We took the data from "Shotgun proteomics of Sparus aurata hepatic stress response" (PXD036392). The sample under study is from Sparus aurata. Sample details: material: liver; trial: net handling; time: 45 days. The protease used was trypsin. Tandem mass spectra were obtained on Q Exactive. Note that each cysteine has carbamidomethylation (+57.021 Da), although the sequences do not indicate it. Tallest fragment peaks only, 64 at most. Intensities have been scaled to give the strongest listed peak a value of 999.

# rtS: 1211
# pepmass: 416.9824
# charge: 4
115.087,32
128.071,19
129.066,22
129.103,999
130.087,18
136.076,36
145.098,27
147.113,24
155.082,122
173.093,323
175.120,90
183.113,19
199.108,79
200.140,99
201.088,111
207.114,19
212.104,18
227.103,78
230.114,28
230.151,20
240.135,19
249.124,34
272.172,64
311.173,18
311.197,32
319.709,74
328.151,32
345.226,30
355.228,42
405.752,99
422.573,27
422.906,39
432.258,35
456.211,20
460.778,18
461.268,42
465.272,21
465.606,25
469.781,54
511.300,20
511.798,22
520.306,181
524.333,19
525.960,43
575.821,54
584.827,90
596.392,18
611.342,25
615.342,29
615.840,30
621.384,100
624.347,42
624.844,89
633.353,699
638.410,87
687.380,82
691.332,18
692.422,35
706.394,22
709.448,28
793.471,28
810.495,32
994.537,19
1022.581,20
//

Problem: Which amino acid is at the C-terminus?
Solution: R (arginine).

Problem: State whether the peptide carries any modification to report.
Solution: Nope.

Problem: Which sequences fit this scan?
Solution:
- AEAKPETQTAPLRPR (secure, 99%)

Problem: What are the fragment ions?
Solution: 633.353: y(11)²⁺; 173.093: a(2); 520.306: y(9)²⁺; 201.088: b(2); 621.384: y(5)-NH3; 200.140: int. AK; 405.752: y(7)²⁺; 175.120: y(1); 584.827: y(10)²⁺; 624.844: y(11)-NH3²⁺; 638.410: y(5); 199.108: int. PE-CO; 227.103: int. PE; 319.709: y(5)²⁺; 272.172: y(2); 469.781: y(8)²⁺; 575.821: y(10)-H2O²⁺; 355.228: y(6)²⁺; 624.347: y(11)-H2O²⁺; 461.268: y(8)-NH3²⁺; 422.906: y(11)³⁺ M+1; 692.422: y(6)-NH3; 810.495: y(7); 311.197: y(5)-NH3²⁺; 328.151: int. PET; 793.471: y(7)-NH3; 709.448: y(6); 230.114: int. TQ; 422.573: y(11)³⁺; 465.606: y(12)³⁺ M+1; 511.798: y(9)-H2O²⁺ M+1; 465.272: y(12)³⁺; 511.300: y(9)-H2O²⁺; 1022.581: y(9)-NH3; 456.211: int. PETQ; 240.135: b(5)-H2O²⁺; 524.333: y(4)-NH3; 212.104: int. TQ-H2O; 460.778: y(8)-H2O²⁺

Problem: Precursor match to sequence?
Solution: The calculated m/z comes out at 416.9824, for an error of 0.0 ppm.

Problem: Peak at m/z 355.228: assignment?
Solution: The peak at m/z 355.228 comes from y(6)²⁺, that is, the last 6 residues (APLRPR), charge 2+.

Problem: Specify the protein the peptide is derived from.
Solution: G3BP stress granule assembly factor 2b (G3BP2, A0A671WR87), residues 280 to 294.

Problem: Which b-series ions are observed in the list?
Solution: b2.